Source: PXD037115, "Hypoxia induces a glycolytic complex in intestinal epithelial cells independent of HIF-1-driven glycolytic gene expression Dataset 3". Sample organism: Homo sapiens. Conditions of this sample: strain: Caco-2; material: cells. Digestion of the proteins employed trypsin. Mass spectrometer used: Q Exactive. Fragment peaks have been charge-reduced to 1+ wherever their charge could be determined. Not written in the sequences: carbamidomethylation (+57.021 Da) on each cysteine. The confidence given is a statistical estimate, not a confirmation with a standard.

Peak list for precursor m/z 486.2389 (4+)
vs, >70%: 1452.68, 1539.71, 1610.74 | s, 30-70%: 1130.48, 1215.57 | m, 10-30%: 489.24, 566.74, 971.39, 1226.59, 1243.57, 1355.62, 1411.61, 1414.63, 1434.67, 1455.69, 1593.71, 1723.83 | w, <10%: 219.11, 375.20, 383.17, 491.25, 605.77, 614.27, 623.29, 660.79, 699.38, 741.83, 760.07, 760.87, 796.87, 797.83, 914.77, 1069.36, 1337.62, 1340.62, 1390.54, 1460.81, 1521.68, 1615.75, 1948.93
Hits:
1. AFLASPEYVNLPINGNGK, carrying a calcium ion in place of two protons (+37.947 Da) at an undetermined site [probable]
From protein: Glutathione S-transferase P (GSTP1, P09211) | Location: 192-209 | Observed mass: 1940.926 Da
What each peak is: 219.11 [b2], 375.20 [y4], 489.24 [y5], 699.38 [y7], 796.87 [y15-H2O^2], 1130.48 [b10], 1215.57 [a11], 1243.57 [b11], 1337.62 [y12-H2O], 1340.62 [b12], 1355.62 [y12], 1434.67 [y13-H2O], 1452.68 [y13], 1521.68 [y14-H2O], 1539.71 [y14], 1593.71 [y15-NH3], 1610.74 [y15], 1723.83 [y16]